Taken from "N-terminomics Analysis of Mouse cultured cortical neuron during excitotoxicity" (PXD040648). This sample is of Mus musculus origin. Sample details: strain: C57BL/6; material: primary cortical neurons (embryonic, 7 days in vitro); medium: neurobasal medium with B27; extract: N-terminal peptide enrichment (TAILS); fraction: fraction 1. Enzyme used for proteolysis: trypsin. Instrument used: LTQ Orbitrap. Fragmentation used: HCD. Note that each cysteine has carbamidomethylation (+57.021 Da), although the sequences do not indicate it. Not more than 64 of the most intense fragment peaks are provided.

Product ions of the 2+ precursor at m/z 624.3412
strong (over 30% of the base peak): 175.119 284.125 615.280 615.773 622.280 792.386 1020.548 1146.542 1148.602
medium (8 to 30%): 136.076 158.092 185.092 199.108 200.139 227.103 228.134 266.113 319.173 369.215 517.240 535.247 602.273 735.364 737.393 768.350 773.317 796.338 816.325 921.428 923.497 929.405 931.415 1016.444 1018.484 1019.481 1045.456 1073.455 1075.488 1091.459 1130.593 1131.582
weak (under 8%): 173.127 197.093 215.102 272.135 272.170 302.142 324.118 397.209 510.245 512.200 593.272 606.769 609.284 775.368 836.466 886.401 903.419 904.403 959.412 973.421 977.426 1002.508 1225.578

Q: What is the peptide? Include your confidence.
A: (me2)-AQPSVSLGAAYR
Chance of being right: 0.90
Also possible: none

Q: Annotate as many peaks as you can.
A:
136.076 imm(Y)
158.092 y1-NH3
175.119 y1
200.139 a2
228.134 b2
737.393 y7
836.466 y8
923.497 y9
1020.548 y10
1130.593 y11-H2O
1131.582 y11-NH3
1148.602 y11